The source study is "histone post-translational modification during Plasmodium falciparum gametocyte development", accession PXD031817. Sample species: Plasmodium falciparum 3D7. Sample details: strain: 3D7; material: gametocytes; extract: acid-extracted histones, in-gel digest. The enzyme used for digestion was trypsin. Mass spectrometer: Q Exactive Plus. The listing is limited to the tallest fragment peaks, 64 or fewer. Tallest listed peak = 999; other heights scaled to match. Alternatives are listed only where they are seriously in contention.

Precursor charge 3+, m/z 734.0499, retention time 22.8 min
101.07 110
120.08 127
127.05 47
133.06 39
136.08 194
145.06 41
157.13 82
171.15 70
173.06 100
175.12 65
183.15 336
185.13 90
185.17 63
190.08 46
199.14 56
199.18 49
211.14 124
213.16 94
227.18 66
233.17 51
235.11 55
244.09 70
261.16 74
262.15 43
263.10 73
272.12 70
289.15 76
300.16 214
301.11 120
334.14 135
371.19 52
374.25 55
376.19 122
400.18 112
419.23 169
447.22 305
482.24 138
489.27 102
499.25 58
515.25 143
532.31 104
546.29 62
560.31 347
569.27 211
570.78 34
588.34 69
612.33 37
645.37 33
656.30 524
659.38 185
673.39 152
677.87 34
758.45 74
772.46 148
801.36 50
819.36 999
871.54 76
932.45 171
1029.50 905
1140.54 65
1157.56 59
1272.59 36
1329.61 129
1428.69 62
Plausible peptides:
#1 IADFIIVVGDQPIYSSGYSR, 50%
#2 IADFLIVVGDQPIYSSGYSR, 50%
The sequence fits with Ile and with Leu.
Observed mass: 2199.128 Da
Explained peaks for the first candidate: {"175.12": "y1", "262.15": "y2", "482.24": "y4", "569.27": "y5", "656.30": "y6", "819.36": "y7", "932.45": "y8", "1029.50": "y9", "515.25": "y9²⁺", "1157.56": "y10", "1272.59": "y11", "1329.61": "y12", "185.13": "b2", "300.16": "b3", "447.22": "b4", "560.31": "b5", "673.39": "b6", "772.46": "b7", "871.54": "b8", "801.36": "y7-H2O", "1140.54": "y10-NH3", "157.13": "a2", "419.23": "a4", "532.31": "a5", "127.05": "int(SG-H2O)", "145.06": "int(SG)", "171.15": "int(VV-CO)", "173.06": "int(GD)", "183.15": "int(PI-CO)", "185.17": "int(IV-CO)", "199.14": "int(VV)", "199.18": "int(II-CO)", "211.14": "int(PI)", "213.16": "int(IV)", "227.18": "int(II)", "233.17": "int(FI-CO)", "235.11": "int(DF-CO)", "244.09": "int(DQ)", "261.16": "int(FI)", "263.10": "int(DF)", "272.12": "int(VGD)", "301.11": "int(GDQ)", "334.14": "int(ADF)", "371.19": "int(VVGD)", "376.19": "int(DFI)", "400.18": "int(VGDQ)", "489.27": "int(DFII)", "101.07": "imm Q", "120.08": "imm F", "136.08": "imm Y"}